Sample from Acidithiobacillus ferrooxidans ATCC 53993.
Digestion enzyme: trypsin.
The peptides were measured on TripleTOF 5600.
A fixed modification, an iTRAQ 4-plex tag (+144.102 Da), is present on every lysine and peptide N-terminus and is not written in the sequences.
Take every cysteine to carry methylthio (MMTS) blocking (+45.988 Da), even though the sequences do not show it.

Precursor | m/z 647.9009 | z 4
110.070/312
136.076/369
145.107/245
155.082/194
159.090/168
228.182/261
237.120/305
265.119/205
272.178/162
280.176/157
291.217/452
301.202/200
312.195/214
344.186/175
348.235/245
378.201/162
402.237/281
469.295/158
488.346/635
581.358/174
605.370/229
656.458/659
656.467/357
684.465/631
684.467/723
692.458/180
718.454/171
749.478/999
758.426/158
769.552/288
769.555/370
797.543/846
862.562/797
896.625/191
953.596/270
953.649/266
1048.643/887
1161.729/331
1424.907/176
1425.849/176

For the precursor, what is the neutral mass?
The neutral mass is 2587.574 Da, from (m/z − 1.00728) × 4.

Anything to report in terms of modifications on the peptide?
Negative.

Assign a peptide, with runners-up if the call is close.
1. AKPVLVGPITYLWLGKEK - confident

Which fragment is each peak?
ion	m/z
y4	749.478
y6	1048.643
b5	797.543
y5	862.562
b2	488.346
b4	684.465
y1	291.217
a5	769.555
imm Y	136.076
y7	1161.729
b7	953.649
PIT internal	312.195
TY internal	265.119
GP internal	155.082
b6	896.625
y3	692.458
y9	1425.849
y7(2+)	581.358
imm W	159.090
ITY internal	378.201

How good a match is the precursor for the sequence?
Since the calculated m/z is 647.9061, the error works out to -8.0 ppm.

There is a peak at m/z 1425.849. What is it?
That peak, m/z 1425.849, is y9: the last 9 residues (TYLWLGKEK), charge 1+.

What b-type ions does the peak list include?
b2, b4, b5, b6 and b7.